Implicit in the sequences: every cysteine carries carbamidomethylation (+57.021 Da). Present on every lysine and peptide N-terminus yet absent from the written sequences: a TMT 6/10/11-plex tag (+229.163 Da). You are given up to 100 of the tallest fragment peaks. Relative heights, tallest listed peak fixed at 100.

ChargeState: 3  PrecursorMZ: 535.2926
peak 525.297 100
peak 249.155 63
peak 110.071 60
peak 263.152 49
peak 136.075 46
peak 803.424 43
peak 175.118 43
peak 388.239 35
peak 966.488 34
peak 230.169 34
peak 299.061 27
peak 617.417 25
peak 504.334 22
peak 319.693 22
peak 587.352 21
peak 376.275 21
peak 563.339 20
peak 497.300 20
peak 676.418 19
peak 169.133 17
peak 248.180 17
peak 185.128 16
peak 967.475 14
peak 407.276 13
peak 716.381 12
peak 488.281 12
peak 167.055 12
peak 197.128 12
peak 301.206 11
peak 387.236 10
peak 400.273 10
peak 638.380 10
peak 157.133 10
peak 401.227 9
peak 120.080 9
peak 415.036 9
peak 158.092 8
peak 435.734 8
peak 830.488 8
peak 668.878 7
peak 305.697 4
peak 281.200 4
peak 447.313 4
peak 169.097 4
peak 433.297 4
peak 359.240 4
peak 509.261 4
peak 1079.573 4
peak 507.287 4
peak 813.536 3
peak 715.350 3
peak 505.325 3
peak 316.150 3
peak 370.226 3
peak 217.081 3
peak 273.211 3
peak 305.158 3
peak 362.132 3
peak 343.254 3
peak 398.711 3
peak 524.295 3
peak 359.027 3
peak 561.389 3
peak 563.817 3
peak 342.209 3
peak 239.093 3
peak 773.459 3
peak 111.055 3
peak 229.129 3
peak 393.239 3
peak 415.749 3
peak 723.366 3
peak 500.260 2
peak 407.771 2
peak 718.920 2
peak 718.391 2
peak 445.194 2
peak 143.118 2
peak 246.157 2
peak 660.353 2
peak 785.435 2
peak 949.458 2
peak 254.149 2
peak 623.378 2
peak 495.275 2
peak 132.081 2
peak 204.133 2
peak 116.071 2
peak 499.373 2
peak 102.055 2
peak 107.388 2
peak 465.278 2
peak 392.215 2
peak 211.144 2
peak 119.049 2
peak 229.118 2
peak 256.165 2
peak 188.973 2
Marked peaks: 525.297 [b3+], 110.071 [imm. H], 263.152 [b3++], 136.075 [imm. Y], 803.424 [y7+], 175.118 [y1+], 388.239 [b2+], 966.488 [y8+], 230.169 [intact tag], 319.693 [b4++], 587.352 [y5+], 497.300 [a3+], 185.128 [internal IA], 488.281 [y4+], 301.206 [b1+], 638.380 [b4+], 157.133 [internal IA-CO], 401.227 [b5++], 158.092 [y1-NH3+], 435.734 [b6-H2O++], 359.240 [y3+], 509.261 [b7++], 1079.573 [y9+], 507.287 [b3-H2O+], 316.150 [internal SEV], 370.226 [b2-H2O+], 217.081 [internal SE], 273.211 [a1+], 342.209 [y3-NH3+], 229.129 [y2-NH3+], 500.260 [b7-H2O++], 445.194 [internal SEVE], 246.157 [y2+], 949.458 [y8-NH3+], 254.149 [b3-H2O++], 102.055 [imm. E], 392.215 [b5-H2O++], 229.118 [internal EV]
Top hit: ASHLYSEVEIAR (0.99)
PTMs: only the fixed ones
Mass error: -0.6 ppm
Intensity explained: 59%
Backbone bonds with an ion: 10 of 11

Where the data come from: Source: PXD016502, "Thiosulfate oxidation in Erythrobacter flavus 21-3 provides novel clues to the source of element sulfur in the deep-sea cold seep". The sample originates from Qipengyuania flava. Cells lysed in 8 M urea with sonication, reduced, alkylated and digested with trypsin; TMT labelled; high-pH reversed-phase fractionation into 18 fractions; nanoLC-MS/MS on a Q Exactive Plus with an EASY-nLC 1000. Experimental condition: strain: 21-3; genome: CP032228; material: cells; genotype: wild type; medium: 2216E marine broth in artificial seawater. Protein cleavage by trypsin. Run on Q Exactive Plus, fragmented with HCD.